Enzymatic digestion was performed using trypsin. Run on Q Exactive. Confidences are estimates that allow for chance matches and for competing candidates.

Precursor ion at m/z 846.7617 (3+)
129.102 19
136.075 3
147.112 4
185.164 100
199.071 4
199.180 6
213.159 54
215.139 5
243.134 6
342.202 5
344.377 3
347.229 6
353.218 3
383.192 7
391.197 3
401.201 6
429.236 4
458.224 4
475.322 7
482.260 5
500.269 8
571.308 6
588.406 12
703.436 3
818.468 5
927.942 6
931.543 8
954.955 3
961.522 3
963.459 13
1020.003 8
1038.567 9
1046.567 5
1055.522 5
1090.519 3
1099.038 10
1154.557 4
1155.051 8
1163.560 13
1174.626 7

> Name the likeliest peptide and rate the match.
VLESAIANAEHNDGADIDDLKVTK [99%]

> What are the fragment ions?
| m/z | ion |
|---|---|
| 129.102 | y1-H2O |
| 147.112 | y1 |
| 185.164 | a2 |
| 213.159 | b2 |
| 215.139 | int. LE-CO |
| 243.134 | int. LE |
| 342.202 | b3 |
| 347.229 | y3 |
| 401.201 | int. LESA |
| 429.236 | b4 |
| 475.322 | y4 |
| 482.260 | b5-H2O |
| 500.269 | b5 |
| 588.406 | y5 |
| 703.436 | y6 |
| 818.468 | y7 |
| 927.942 | y17 2+ |
| 931.543 | y8 |
| 954.955 | y18-NH3 2+ |
| 963.459 | y18 2+ |
| 1020.003 | y19 2+ |
| 1046.567 | y9 |
| 1055.522 | y20 2+ |
| 1090.519 | y21-NH3 2+ |
| 1099.038 | y21 2+ |
| 1154.557 | y22-H2O 2+ |
| 1155.051 | y22-NH3 2+ |
| 1163.560 | y22 2+ |
| 1174.626 | y11 |

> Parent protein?
Large ribosomal subunit protein uL22 (rplV, P61177, Escherichia coli), residues 50 to 73.